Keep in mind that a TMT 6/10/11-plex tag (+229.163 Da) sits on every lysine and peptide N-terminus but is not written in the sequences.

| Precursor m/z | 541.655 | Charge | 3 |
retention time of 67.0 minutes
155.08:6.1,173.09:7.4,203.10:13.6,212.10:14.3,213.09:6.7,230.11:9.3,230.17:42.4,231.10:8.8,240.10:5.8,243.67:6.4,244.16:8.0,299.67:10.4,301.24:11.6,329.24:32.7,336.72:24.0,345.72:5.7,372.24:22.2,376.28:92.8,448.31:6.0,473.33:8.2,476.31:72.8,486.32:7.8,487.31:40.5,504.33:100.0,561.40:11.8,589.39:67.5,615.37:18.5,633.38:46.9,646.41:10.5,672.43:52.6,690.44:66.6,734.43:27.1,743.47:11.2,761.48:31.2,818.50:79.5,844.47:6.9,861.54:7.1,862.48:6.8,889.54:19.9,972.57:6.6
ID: VFITAGATEQK
Conf.: 99%
Calculated monoisotopic mass: 1621.9445 Da | Intensity explained: 91% | Cleavages seen: 10 of 10 | Protein: Dynactin subunit 4 (DCTN4-p62, Q7K130) | Residues: 502-512 | Organism: Drosophila melanogaster | Order not shown by the fragments: none
Assignments: y1 at 376.28; y2 at 504.33; y3 at 633.38; y4 at 734.43; y6 at 862.48; b1 at 329.24; b2 at 476.31; b3 at 589.39; b4 at 690.44; b5 at 761.48; b6 at 818.50; b7 at 889.54; y2-18 at 486.32; y2-17 at 487.31; y2-17^2 at 244.16; y3-18 at 615.37; y6-18 at 844.47; b4-18 at 672.43; b5-18 at 743.47; b8-18 at 972.57; a1 at 301.24; a2 at 448.31; a3 at 561.40; a7 at 861.54; internal-TA-18 at 155.08; internal-TA at 173.09; internal-TE-28 at 203.10; internal-TAG-18 at 212.10; internal-TE-18 at 213.09; internal-TAG at 230.11; internal-TE at 231.10; cleaved tag at 230.17

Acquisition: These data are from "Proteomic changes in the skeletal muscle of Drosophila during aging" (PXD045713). The sample originates from Drosophila melanogaster. Sample details: run type: fraction series; strain: w1118; material: thorax (skeletal muscle), male; mixed conditions: age 1 week and 8 weeks; fraction: 8. Peptides were produced with trypsin as the protease. Mass spectrometer Orbitrap Fusion, fragmentation HCD.